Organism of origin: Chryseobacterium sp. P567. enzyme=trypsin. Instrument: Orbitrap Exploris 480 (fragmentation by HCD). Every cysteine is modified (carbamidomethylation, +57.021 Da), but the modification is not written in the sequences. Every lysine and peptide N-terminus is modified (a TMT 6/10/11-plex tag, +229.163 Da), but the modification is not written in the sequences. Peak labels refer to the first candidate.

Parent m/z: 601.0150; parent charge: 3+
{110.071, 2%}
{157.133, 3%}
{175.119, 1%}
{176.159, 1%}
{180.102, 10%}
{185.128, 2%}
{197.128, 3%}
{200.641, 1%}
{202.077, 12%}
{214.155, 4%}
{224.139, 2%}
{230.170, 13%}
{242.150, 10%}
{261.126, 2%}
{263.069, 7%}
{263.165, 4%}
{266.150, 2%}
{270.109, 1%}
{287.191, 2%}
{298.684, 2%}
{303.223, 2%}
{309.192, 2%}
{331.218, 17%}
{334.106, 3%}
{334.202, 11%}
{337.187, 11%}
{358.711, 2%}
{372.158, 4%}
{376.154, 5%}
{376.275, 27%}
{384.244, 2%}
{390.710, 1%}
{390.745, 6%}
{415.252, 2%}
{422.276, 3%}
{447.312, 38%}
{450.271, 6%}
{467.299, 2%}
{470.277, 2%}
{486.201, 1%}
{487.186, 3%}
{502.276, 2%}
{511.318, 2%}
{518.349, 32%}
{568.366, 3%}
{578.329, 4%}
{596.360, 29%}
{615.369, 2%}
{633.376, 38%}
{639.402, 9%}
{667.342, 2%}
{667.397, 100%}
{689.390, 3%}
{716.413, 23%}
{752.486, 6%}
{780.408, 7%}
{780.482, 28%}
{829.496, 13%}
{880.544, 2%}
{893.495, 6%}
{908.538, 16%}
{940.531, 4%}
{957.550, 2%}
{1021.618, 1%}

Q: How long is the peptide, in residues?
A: Residue count: 13.

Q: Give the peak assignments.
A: 376.275 y1, 447.312 y2, 518.349 y3, 633.376 y4, 780.408 y5, 390.710 y5^2, 893.495 y6, 331.218 b1, 596.360 b4, 667.397 b5, 780.482 b6, 908.538 b7, 1021.618 b8, 615.369 y4-H2O, 716.413 y5-CH4SO, 358.711 y5-CH4SO^2, 829.496 y6-CH4SO, 957.550 y7-CH4SO, 502.276 y7-H2O^2, 303.223 a1, 568.366 a4, 639.402 a5, 752.486 a6, 880.544 a7, 157.133 int(AI-CO), 185.128 int(AI), 214.155 int(IQ-CO), 242.150 int(IQ), 261.126 int(LM(+15.99)), 263.069 int(M(+15.99)D), 266.150 int(PPA), 334.106 int(M(+15.99)DA), 337.187 int(PPAA), 376.154 int(LM(+15.99)D), 450.271 int(PPAAI), 578.329 int(PPAAIQ), 230.170 intact tag

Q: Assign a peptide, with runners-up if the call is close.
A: TPPAAIQLM(+15.99)DAAK [0.99]

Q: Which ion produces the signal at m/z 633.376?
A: Peak at m/z 633.376, assigned y4: the last 4 residues (DAAK), charge 1+.